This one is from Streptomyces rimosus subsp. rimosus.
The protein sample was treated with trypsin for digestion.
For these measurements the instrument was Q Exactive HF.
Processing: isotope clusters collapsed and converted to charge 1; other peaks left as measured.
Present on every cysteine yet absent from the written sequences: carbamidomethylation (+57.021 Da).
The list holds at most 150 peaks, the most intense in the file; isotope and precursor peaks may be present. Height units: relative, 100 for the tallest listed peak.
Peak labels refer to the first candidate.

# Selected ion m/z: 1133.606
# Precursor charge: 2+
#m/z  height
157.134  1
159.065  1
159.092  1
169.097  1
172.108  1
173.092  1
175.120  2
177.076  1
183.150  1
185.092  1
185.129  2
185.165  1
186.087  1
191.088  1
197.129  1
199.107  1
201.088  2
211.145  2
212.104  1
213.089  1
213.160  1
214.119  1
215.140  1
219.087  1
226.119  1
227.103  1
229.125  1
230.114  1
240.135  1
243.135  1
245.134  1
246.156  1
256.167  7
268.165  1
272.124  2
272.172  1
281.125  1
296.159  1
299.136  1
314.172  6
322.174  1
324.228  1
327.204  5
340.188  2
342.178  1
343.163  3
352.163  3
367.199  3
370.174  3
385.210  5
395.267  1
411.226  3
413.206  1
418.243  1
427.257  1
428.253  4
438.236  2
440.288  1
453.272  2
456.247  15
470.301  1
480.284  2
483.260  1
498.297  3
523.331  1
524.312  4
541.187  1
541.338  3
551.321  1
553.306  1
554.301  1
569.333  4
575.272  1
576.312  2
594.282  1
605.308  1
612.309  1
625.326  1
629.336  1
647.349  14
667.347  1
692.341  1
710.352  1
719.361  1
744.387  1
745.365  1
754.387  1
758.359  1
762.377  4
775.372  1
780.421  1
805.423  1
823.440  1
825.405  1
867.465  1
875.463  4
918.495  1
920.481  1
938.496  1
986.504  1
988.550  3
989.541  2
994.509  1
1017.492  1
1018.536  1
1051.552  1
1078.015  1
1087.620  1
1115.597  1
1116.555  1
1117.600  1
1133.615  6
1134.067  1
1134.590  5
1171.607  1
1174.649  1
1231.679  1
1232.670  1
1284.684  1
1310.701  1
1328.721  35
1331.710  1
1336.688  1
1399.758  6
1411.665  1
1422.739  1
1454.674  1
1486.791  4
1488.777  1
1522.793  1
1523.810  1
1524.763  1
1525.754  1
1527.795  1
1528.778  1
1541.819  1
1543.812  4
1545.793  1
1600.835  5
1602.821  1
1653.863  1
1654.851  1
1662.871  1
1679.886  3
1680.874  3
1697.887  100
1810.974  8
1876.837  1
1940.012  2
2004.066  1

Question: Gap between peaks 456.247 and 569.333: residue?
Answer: A difference of 113.086 is observed; it matches leucine or isoleucine (L/I), residue mass 113.084.

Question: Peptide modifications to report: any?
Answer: No reportable modification.

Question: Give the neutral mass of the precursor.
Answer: Take the m/z, subtract 1.00728, multiply what remains by 2, and you get 2265.197 Da.

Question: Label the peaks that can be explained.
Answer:
y1 +R: 175.120
y2 +A: 246.156
y4 +TA: 418.243
y6 +GT: 576.312
y7 +A: 647.349
y8 +D: 762.377
y9 +L: 875.463
y10 +I: 988.550
y11 +V: 1087.620
y12 +S: 1174.649
y13 +G: 1231.679
y14 +P: 1328.721
y15 +A: 1399.758
y16 +S: 1486.791
y17 +G: 1543.812
y18 +G: 1600.835
y19 +P: 1697.887
y20 +L: 1810.974
y21 +E: 1940.012
b3 +AAL: 256.167
b4 +A: 327.204
b5 +E: 456.247
b6 +L: 569.333
b9 +PGG: 780.421
b10 +S: 867.465
b11 +A: 938.496
y7-H2O: 629.336
y14-H2O: 1310.701
y19-H2O: 1679.886
b5-H2O: 438.236
b6-H2O: 551.321
b11-H2O: 920.481
a5: 428.253
a6: 541.338
prec^2: 1133.615
int AL-CO: 157.134
int AP: 169.097
int TA: 173.092
int LP-CO: 183.150
int AL: 185.129
int VI-CO: 185.165
int AE: 201.088
int LP: 211.145
int PGG: 212.104
int VI: 213.160
int EL-CO: 215.140
int APG: 226.119
int AGT: 230.114
int EL: 243.135
int LPG: 268.165
int LAE-H2O: 296.159
int PGGS: 299.136
int LAE: 314.172
int ELP-H2O: 322.174
int ELP: 340.188
int PGGSA: 370.174
int ALAE: 385.210
int AELP: 411.226
int LAEL: 427.257

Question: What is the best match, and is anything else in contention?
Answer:
- AALAELPGGSAPGSVILDAGTTAAR (0.99)